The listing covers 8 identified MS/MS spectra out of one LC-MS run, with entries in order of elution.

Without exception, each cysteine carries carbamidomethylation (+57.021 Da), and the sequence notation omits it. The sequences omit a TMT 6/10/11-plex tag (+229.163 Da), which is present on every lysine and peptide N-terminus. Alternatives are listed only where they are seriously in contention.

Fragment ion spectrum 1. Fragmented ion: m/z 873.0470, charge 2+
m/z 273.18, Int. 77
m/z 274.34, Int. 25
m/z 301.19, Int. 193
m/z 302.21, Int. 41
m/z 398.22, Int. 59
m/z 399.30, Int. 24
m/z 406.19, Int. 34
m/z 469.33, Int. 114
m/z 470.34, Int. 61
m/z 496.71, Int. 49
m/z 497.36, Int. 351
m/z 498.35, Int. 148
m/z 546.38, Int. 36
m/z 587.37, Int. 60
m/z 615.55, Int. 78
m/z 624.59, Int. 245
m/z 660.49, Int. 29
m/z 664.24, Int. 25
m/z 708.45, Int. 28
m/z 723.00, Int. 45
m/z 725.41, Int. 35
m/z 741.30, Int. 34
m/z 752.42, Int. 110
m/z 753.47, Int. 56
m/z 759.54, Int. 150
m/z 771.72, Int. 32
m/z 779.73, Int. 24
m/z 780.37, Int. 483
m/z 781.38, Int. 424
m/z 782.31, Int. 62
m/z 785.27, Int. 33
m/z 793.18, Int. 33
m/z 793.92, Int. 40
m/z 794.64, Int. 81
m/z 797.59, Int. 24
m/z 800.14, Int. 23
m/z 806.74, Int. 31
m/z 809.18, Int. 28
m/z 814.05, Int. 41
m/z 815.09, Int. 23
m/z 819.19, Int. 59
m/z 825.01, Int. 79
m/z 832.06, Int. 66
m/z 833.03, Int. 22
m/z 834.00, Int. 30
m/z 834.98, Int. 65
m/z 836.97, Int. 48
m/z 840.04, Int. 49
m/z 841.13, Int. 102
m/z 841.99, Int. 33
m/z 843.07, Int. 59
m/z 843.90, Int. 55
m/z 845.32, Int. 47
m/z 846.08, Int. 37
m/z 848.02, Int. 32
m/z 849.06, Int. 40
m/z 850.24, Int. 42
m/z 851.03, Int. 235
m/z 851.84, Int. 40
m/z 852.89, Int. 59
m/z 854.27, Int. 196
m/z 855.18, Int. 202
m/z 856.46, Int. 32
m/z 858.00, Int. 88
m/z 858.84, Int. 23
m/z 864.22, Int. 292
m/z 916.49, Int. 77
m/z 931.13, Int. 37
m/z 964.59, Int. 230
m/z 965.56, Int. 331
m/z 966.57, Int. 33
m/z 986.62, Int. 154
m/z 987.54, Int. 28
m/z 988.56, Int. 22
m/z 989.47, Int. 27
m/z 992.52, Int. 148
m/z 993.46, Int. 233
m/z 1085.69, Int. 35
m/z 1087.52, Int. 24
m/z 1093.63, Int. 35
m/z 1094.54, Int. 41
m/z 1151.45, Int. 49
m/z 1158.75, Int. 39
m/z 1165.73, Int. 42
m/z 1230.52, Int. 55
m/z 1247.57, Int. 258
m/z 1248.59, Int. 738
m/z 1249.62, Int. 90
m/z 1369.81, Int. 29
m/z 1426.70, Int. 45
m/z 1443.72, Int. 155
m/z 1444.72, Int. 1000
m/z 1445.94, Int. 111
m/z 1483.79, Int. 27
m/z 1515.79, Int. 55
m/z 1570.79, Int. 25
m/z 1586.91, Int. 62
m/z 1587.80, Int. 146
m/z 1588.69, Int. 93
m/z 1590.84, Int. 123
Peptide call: KAVNDVNGLK - probable
Molecular formula: C69[13C]12H140N17[15N]3O21; Theoretical neutral mass: 1744.0816 Da; Intensity explained: 9%; Bonds covered: 6 of 9; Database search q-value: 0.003; From protein: Probable rRNA-processing protein EBP2 (EBNA1BP2, Q99848); Stretches of unproven order: V3-D5, G8-L9
Peaks accounted for:
546.38 y3
587.37 b1
660.49 y4
759.54 y5
856.46 y6-H2O
864.22 precursor-H2O^2+
986.62 b5
987.54 b5 isotope
1085.69 b6
1087.52 y8
1158.75 y9
1369.81 b9

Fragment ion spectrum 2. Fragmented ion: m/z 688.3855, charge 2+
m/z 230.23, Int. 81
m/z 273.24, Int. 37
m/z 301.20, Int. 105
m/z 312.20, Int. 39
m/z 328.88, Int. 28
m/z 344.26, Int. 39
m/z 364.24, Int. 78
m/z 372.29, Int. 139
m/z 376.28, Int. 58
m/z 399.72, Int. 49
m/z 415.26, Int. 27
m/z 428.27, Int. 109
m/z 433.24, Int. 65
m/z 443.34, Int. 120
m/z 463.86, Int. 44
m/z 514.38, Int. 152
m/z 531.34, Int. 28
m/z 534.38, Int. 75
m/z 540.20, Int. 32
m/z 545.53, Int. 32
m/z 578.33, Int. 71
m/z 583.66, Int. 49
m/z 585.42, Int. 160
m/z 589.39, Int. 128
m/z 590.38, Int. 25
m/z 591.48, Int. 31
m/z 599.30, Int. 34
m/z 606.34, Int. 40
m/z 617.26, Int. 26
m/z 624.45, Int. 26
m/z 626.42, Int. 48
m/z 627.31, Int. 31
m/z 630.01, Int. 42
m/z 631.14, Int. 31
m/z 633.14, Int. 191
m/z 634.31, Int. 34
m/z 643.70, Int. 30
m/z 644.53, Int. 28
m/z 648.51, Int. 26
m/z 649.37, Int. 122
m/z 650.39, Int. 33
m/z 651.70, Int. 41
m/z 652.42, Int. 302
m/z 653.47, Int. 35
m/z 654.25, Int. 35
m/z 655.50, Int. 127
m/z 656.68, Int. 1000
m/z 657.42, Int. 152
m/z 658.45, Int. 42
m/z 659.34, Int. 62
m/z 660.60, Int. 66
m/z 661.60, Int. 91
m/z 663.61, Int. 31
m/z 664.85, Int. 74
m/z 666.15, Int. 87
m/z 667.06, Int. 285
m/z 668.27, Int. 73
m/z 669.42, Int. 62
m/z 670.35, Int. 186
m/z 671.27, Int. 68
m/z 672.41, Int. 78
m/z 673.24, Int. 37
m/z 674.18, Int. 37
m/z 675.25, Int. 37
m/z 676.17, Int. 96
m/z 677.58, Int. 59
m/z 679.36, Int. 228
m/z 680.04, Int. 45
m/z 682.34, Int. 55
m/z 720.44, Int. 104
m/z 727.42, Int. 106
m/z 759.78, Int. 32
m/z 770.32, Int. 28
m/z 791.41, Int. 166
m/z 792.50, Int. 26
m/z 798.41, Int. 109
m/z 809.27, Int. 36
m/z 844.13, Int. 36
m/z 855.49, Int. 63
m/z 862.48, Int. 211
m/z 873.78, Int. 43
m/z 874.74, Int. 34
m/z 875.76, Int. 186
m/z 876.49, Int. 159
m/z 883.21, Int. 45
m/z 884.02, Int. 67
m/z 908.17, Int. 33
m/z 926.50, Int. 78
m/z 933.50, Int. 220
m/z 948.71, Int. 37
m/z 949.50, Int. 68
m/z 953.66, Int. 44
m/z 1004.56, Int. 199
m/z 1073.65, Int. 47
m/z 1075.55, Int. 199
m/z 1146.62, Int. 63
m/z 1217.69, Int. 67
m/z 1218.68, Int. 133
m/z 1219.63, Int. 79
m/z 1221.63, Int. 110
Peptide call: AAAAAAAAGAFAGR - confident
Molecular formula: C57[13C]4H99N18[15N]O17; Theoretical neutral mass: 1374.7571 Da; Intensity explained: 32%; Bonds covered: 11 of 13; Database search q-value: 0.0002; From protein: Solute carrier family 15 member 4 (SLC15A4, Q8N697); Stretches of unproven order: A12-R14
Peaks accounted for:
273.24 a1
301.20 b1
344.26 a2
372.29 b2
415.26 a3
433.24 y4-NH3
443.34 b3
514.38 b4
578.33 y6
585.42 b5
649.37 y7
650.39 y7 isotope
679.36 precursor-H2O^2+
720.44 y8
727.42 b7
791.41 y9
792.50 y9 isotope
798.41 b8
855.49 b9
862.48 y10
926.50 b10
933.50 y11
1004.56 y12
1073.65 b11
1075.55 y13

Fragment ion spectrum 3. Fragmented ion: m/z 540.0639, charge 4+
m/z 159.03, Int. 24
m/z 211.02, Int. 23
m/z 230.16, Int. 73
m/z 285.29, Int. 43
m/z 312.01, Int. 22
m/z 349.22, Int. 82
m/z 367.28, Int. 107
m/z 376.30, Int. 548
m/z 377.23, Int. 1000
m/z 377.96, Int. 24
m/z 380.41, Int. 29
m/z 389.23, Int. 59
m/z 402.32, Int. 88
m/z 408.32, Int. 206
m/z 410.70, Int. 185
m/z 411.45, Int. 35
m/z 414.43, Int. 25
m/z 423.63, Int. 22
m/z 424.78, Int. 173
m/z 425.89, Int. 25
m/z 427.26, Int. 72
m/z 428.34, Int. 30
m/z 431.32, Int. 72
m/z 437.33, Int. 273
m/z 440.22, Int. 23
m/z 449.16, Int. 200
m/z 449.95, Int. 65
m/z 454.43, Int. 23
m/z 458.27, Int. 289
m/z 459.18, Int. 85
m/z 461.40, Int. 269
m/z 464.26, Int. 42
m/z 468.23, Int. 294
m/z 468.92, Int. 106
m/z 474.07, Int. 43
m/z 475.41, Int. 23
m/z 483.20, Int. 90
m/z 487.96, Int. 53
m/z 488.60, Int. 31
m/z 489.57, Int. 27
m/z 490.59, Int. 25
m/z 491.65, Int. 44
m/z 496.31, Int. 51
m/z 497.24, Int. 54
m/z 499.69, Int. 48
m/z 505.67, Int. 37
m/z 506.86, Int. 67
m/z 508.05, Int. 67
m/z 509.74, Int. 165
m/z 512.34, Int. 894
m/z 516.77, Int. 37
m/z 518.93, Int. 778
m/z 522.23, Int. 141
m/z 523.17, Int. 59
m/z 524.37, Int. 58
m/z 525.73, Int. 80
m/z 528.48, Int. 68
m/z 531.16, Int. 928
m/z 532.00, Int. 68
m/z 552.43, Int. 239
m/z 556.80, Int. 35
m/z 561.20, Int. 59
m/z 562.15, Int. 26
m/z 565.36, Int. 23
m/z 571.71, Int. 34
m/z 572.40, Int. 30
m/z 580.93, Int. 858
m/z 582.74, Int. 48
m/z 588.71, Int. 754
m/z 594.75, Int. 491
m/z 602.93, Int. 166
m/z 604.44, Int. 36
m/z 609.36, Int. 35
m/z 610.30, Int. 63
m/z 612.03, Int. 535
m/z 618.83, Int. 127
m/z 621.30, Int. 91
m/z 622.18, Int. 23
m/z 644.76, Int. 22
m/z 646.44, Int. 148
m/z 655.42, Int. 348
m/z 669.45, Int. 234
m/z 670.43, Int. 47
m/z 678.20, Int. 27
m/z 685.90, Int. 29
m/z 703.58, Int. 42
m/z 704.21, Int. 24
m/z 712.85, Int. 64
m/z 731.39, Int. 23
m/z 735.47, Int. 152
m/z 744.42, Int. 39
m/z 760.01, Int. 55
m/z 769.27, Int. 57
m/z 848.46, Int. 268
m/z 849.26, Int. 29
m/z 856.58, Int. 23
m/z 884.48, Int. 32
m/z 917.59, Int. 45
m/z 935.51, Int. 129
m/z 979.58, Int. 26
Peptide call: MFIGGLSWDTSKK - confident
Molecular formula: C91[13C]12H164N19[15N]3O25S; Theoretical neutral mass: 2156.2272 Da; Intensity explained: 37%; Bonds covered: 9 of 12; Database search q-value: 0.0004; From protein: Heterogeneous nuclear ribonucleoprotein D-like (HNRNPDL, O14979); Stretches of unproven order: M1-I3
Peaks accounted for:
159.03 Imm-W
367.28 y2^2+
376.30 y1
408.32 y6^3+
424.78 b6^2+
437.33 y7^3+
461.40 y4^2+
468.23 b7^2+
518.93 y5^2+
552.43 b8-H2O^2+
602.93 y6-H2O^2+
612.03 y6^2+
618.83 b9^2+
621.30 b3
622.18 b3 isotope
646.44 y7-H2O^2+
655.42 y7^2+
669.45 b10^2+
735.47 b5
848.46 b6
849.26 b6 isotope
935.51 b7

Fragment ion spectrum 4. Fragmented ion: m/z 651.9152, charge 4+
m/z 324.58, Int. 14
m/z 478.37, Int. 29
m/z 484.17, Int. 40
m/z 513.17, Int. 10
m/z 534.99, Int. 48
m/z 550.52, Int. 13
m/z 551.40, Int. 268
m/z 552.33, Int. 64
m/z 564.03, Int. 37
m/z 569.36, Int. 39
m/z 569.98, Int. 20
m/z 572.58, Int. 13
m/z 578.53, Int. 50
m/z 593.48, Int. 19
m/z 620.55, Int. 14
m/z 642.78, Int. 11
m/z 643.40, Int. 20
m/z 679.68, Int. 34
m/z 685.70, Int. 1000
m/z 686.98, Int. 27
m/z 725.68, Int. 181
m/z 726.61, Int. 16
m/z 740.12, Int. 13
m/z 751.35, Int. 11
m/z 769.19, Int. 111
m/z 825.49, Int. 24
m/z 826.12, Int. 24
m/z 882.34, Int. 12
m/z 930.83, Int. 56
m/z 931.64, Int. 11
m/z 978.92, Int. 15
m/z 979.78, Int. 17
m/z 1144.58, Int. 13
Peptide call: HLAPPPLLSPLLPSIKPTVR - probable
Molecular formula: C118[13C]8H212N28[15N]2O28; Theoretical neutral mass: 2603.6296 Da; Intensity explained: 82%; Bonds covered: 5 of 19; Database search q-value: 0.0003; From protein: Mediator of DNA damage checkpoint protein 1 (MDC1, Q14676); Stretches of unproven order: H1-A3, P6-L8, P10-L12, P13-R20
Peaks accounted for:
484.17 y11^3+
534.99 b8^2+
551.40 b3
552.33 b3 isotope
564.03 y8^2+
578.53 b9^2+
685.70 y17^3+
725.68 y11^2+
769.19 y12^2+
930.83 y15^2+

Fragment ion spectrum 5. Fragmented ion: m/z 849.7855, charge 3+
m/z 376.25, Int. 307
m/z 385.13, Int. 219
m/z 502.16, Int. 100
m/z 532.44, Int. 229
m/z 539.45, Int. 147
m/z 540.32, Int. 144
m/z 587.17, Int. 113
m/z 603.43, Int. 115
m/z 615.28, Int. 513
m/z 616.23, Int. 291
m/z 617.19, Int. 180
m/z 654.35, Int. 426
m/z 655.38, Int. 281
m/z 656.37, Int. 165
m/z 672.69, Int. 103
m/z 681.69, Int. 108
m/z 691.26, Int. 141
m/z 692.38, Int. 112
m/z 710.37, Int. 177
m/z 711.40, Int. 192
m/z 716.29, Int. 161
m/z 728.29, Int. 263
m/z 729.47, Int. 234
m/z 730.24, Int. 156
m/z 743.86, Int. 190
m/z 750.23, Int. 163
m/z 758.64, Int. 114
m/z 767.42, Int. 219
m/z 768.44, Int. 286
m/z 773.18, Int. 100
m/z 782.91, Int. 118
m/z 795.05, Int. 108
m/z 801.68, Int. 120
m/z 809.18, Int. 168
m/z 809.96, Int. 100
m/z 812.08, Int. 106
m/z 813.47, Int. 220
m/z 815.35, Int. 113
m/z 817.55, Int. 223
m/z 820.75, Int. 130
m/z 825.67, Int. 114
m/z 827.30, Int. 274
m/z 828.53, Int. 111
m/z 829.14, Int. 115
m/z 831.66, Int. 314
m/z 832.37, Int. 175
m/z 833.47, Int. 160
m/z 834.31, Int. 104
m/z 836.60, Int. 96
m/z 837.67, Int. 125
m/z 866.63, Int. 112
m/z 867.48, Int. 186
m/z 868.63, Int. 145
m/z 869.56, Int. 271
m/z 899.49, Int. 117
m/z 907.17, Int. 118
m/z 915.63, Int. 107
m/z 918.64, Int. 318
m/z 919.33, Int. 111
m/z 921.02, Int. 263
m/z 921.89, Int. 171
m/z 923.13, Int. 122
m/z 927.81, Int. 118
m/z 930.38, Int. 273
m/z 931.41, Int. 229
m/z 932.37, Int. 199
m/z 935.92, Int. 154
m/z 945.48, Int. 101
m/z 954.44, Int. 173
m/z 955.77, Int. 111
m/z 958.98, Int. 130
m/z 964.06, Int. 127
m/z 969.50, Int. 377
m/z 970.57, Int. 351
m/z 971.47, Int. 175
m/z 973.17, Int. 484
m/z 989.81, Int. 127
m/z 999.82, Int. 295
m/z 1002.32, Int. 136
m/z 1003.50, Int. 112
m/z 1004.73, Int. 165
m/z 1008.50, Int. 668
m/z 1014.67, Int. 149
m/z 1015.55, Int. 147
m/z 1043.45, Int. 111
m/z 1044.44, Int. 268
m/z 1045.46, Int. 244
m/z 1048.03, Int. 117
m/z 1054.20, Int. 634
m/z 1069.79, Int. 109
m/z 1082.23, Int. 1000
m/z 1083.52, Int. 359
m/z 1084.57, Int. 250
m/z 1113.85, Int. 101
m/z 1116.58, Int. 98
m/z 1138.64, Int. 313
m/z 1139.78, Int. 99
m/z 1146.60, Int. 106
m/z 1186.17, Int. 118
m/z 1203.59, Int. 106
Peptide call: TPGGSSVGMLDLGGGSTQIAFLPR - probable
Molecular formula: C108[13C]4H184N29[15N]O35S; Theoretical neutral mass: 2546.3366 Da; Intensity explained: 19%; Bonds covered: 11 of 23; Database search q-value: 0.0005; From protein: Ectonucleoside triphosphate diphosphohydrolase 6 (ENTPD6, O75354); Stretches of unproven order: T1-V7, G8-M9, D11-L12, T17-I19, P23-R24
Peaks accounted for:
385.13 y3
532.44 y4
603.43 y5
758.64 b15^2+
773.18 y15^2+
815.35 b7
945.48 y8
973.17 b19^2+
1008.50 b20^2+
1082.23 b21^2+
1116.58 b10
1138.64 b22^2+
1146.60 y11
1203.59 y12

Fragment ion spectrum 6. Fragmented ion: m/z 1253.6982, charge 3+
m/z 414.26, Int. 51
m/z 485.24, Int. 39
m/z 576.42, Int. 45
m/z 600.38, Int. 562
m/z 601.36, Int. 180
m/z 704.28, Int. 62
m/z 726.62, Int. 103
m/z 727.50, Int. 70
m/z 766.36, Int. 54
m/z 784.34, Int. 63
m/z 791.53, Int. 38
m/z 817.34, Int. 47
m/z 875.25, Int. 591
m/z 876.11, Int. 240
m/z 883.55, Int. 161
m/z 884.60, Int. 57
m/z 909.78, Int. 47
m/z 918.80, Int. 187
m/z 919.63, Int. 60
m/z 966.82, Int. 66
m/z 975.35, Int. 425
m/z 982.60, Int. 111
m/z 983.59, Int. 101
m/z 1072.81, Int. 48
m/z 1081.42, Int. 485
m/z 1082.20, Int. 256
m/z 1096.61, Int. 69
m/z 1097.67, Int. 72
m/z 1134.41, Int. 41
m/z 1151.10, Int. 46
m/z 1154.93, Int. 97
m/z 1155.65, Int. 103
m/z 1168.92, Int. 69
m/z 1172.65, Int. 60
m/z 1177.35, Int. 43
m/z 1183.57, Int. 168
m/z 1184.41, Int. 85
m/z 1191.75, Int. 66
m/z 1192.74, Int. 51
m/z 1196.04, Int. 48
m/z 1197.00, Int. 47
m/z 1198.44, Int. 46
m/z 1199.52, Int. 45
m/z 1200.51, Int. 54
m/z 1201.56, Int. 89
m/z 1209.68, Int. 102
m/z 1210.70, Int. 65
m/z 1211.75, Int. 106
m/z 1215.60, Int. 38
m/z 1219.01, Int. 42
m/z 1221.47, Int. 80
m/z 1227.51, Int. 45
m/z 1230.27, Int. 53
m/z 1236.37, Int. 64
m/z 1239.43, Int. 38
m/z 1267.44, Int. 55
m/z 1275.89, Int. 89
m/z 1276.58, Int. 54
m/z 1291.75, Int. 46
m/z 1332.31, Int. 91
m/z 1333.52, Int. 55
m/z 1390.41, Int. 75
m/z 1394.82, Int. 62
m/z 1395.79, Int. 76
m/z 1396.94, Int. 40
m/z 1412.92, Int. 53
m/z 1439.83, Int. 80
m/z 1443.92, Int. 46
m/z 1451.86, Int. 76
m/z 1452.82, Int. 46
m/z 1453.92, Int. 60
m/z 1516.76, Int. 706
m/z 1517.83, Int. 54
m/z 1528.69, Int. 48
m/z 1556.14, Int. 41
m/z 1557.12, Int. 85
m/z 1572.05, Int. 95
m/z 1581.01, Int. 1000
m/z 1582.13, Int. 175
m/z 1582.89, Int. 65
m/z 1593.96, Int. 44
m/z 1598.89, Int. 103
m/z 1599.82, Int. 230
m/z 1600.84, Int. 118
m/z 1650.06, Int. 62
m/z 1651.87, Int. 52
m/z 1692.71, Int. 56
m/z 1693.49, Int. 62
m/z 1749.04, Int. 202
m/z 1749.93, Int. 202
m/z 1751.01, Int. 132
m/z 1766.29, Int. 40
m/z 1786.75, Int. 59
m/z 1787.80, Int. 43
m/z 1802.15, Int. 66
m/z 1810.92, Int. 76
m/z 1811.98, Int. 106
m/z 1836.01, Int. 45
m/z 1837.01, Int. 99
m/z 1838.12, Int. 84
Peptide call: LAADPSVVNLGQGFPDISPPTYVKEELSK - confident
Molecular formula: C163[13C]12H279N36[15N]3O51; Theoretical neutral mass: 3758.0751 Da; Intensity explained: 41%; Bonds covered: 14 of 28; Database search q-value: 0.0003; From protein: Kynurenine--oxoglutarate transaminase 3 (KYAT3, Q6YP21); Stretches of unproven order: L1-A2, A3-D4, P5-V7, G11-Q12, P15-D16, P19-T21, Y22-E26, L27-K29
Peaks accounted for:
414.26 b2
576.42 y3
600.38 b4
601.36 b4 isotope
726.62 b13^2+
875.25 y11^2+
883.55 b7
884.60 b7 isotope
918.80 y12^2+
975.35 y13^2+
982.60 b8
1081.42 y15^2+
1096.61 b9
1154.93 y16^2+
1183.57 y17^2+
1209.68 b10
1210.70 b10 isotope
1275.89 y19^2+ or b23-H2O^2+
1332.31 y20^2+
1394.82 b12
1451.86 b13
1452.82 b13 isotope
1453.92 y8
1598.89 b14
1749.04 y11
1749.93 y11 isotope
1810.92 b16
1811.98 b16 isotope
1836.01 y12

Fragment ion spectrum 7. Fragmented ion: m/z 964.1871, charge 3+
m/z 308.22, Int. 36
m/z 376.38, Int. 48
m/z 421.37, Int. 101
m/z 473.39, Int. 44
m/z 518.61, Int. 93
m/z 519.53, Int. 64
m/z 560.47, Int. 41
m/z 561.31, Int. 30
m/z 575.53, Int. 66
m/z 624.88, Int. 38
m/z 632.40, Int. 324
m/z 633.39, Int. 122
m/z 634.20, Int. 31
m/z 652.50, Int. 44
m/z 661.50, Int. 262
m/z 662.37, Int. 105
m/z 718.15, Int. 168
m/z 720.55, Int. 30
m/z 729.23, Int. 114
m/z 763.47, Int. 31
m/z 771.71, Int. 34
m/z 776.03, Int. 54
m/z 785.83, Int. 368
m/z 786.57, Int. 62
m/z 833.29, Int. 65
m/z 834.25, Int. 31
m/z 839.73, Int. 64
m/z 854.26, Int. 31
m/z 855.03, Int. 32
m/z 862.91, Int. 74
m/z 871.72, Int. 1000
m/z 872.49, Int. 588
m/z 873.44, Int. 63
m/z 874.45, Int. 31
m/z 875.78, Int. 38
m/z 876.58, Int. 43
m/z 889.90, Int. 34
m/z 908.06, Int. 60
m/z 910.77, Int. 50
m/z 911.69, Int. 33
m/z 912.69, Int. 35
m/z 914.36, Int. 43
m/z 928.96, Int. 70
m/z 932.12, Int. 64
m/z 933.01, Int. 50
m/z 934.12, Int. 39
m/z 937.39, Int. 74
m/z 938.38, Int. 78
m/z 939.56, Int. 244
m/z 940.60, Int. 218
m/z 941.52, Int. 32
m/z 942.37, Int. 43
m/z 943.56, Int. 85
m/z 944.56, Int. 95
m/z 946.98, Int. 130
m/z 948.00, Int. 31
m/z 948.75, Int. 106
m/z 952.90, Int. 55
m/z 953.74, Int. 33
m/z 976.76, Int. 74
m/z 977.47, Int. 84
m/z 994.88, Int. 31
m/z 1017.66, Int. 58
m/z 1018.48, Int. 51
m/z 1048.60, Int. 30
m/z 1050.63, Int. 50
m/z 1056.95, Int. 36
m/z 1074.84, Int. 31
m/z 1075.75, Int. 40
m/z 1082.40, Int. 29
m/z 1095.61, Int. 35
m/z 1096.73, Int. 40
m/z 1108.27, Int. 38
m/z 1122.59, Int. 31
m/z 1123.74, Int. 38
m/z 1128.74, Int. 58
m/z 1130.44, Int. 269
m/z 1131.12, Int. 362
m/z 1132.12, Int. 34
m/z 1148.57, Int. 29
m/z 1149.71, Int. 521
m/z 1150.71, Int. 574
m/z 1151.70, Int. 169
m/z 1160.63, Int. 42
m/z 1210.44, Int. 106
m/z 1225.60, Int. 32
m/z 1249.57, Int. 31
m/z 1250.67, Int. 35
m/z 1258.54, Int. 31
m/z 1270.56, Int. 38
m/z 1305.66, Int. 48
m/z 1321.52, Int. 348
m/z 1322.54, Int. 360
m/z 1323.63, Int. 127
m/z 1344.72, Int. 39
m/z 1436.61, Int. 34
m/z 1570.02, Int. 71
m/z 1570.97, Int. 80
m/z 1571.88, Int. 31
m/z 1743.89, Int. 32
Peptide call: TSTLPPLPLPPLLPGDDDM(+15.99)DSPK - confident
Molecular formula: C124[13C]8H214N26[15N]2O41S; Theoretical neutral mass: 2889.5451 Da; Intensity explained: 44%; Bonds covered: 9 of 22; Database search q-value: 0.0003; From protein: Cyclin-dependent kinase 12 (CDK12, Q9NYV4); Stretches of unproven order: T1-L4, P5-L7, P8-L9, P10-L12, P14-D17, D18-D20
Peaks accounted for:
376.38 y1
473.39 y2
560.47 y3
632.40 b4
633.39 b4 isotope
661.50 y10^2+
718.15 y11^2+
729.23 b12^2+
785.83 b13^2+
871.72 y14^2+
937.39 y6
939.56 b7
977.47 b17^2+
1130.44 y19^2+
1149.71 b9
1321.52 y10
1322.54 y10 isotope
1570.02 b13
1570.97 b13 isotope

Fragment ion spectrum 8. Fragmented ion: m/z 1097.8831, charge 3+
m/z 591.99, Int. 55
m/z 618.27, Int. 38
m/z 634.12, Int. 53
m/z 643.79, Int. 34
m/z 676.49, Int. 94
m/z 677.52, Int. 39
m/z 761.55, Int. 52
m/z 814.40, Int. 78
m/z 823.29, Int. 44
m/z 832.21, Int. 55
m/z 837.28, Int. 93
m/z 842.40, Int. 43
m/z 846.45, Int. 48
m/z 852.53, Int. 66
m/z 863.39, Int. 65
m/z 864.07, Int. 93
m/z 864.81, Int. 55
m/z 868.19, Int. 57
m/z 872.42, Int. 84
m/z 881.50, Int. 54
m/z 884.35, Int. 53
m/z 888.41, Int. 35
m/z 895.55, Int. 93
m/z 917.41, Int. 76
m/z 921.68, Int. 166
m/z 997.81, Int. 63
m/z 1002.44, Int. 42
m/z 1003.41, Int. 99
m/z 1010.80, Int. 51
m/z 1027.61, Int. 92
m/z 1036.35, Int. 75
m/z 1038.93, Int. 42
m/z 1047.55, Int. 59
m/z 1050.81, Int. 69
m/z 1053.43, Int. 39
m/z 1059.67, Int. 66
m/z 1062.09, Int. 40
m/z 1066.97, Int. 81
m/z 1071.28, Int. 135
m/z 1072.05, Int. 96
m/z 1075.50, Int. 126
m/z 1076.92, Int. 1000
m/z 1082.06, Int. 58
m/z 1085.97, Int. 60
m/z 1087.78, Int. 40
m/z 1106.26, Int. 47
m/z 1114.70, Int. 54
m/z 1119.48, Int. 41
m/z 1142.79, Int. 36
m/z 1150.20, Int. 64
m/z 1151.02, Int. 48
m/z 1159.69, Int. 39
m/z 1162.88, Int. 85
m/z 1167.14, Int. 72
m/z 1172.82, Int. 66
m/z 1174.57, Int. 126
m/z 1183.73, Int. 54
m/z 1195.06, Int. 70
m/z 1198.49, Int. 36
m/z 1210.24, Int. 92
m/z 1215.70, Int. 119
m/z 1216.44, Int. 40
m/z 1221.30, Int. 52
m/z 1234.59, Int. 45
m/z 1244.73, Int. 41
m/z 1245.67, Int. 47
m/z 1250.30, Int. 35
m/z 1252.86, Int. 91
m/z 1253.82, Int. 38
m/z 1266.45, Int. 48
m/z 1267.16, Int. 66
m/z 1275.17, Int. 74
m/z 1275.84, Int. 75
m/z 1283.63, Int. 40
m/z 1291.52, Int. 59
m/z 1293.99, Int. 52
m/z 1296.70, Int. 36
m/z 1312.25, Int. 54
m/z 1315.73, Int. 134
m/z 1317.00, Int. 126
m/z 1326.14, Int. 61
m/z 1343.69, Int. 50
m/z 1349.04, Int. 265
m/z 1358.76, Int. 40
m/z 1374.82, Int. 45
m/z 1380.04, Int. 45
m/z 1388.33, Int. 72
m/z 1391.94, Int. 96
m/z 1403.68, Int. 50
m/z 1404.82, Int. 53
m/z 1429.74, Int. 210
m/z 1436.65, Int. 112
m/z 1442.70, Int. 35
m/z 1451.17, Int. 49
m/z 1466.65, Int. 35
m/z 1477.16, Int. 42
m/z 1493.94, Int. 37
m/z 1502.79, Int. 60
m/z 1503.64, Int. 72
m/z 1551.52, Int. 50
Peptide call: DLCFSPGLM(+15.99)EASHVVNDVNEAVQLVFR - confident
Molecular formula: C141[13C]4H228N37[15N]O45S2; Theoretical neutral mass: 3290.6267 Da; Intensity explained: 13%; Bonds covered: 11 of 26; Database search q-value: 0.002; From protein: Haloacid dehalogenase-like hydrolase domain-containing 5 (HDHD5, Q9BXW7); Stretches of unproven order: D1-C3, F4-S5, P6-L8, M9-A11, S12-V14, N16-D17, N19-A21, Q23-L24, V25-R27
Peaks accounted for:
618.27 b3
761.55 y6
852.53 b5
895.55 b14^2+
1075.50 y9
1119.48 b8
1174.57 y10
1315.73 b22^2+
1403.68 y12
1404.82 y12 isotope
1436.65 b24^2+
1466.65 b11
1502.79 y13

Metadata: The analysed material came from Homo sapiens. Recorded for this sample: fraction: 17. For digestion, trypsin was used. Fragment spectra were generated by CID and measured on Orbitrap Fusion Lumos. MS2 resolution: low (0.5 m/z tolerance).